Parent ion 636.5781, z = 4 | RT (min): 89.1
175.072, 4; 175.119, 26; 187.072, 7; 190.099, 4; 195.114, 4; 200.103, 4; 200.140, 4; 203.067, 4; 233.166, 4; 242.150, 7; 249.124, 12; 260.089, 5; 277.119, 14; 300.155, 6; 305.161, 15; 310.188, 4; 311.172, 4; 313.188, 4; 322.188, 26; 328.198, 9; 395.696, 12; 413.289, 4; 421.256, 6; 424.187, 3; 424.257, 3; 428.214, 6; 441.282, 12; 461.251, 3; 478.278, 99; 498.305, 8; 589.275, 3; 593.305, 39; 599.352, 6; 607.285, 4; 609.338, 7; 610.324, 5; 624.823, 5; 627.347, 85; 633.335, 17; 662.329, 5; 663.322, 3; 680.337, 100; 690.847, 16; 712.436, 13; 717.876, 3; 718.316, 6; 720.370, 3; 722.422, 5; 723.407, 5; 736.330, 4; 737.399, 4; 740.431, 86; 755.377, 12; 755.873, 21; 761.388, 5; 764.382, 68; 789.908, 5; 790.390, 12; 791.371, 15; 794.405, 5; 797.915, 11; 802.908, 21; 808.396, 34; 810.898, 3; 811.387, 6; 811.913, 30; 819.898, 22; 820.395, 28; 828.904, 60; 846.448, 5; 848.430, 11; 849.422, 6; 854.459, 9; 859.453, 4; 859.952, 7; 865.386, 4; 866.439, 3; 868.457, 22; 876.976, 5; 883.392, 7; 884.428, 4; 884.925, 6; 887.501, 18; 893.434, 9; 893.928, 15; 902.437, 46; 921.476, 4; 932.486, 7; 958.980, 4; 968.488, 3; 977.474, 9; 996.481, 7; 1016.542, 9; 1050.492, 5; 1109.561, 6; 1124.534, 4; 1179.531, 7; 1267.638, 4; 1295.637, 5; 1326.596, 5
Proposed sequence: KAQLGEIFEFDRSTLQSDGVFR [99%]
Formula: C113H175N31O36 | Explained intensity: 87% | Protein match: Photosystem II CP47 reaction center protein (psbB, P37255) | Organism: Chlamydomonas reinhardtii | Neutral mass: 2542.283 Da | Order taken from the database: K1-A2
Assignments: 175.119 y1, 322.188 y2, 421.256 y3, 478.278 y4, 593.305 y5, 680.337 y6, 808.396 y7, 921.476 y8, 1109.561 y10, 633.335 y11++, 690.847 y12++, 764.382 y13++, 828.904 y14++, 902.437 y15++, 958.980 y16++, 200.140 b2, 328.198 b3, 441.282 b4, 498.305 b5, 627.347 b6, 740.431 b7, 887.501 b8, 1016.542 b9, 717.876 b12++, 761.388 b13++, 811.913 b14++, 868.457 b15++, 932.486 b16++, 305.161 y2-NH3, 662.329 y6-H2O, 791.371 y7-NH3, 395.696 y7-H2O++, 624.823 y11-NH3++, 755.377 y13-H2O++, 755.873 y13-NH3++, 819.898 y14-H2O++, 820.395 y14-NH3++, 893.434 y15-H2O++, 893.928 y15-NH3++, 310.188 b3-H2O, 311.172 b3-NH3, 424.257 b4-NH3, 609.338 b6-H2O, 610.324 b6-NH3, 722.422 b7-H2O, 723.407 b7-NH3, 802.908 b14-H2O++, 859.453 b15-H2O++, 413.289 a4, 599.352 a6, 712.436 a7, 848.430 precursor+++, 175.072 internal SD-CO, 187.072 internal GE, 200.103 internal AQ, 203.067 internal SD, 242.150 internal QL, 249.124 internal FE-CO, 260.089 internal SDG, 277.119 internal FE, 300.155 internal LGE, 313.188 internal AQL, 424.187 internal FEF, 428.214 internal QLGE, 859.952 b15-H2O++ iso1

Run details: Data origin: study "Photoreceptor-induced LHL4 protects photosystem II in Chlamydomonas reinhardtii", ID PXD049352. The specimen is from Chlamydomonas reinhardtii. The study examines how the LHC-like protein LHL4, induced by UV-B and blue light photoreceptor signalling in Chlamydomonas reinhardtii, protects photosystem II under light stress. Crosslinking mass spectrometry was applied to LHL4-containing blue native gel bands from thylakoids to map its interaction with monomeric photosystem II core complexes. Mildly lysed cells crosslinked with DMTMM, thylakoids purified and separated by BN-PAGE; LHL4 bands excised, re-crosslinked, in-gel digested; 180 min LC gradient, Orbitrap Exploris 480, stepped HCD, charge 3-8. Digest: trypsin. Instrument | Orbitrap Exploris 480.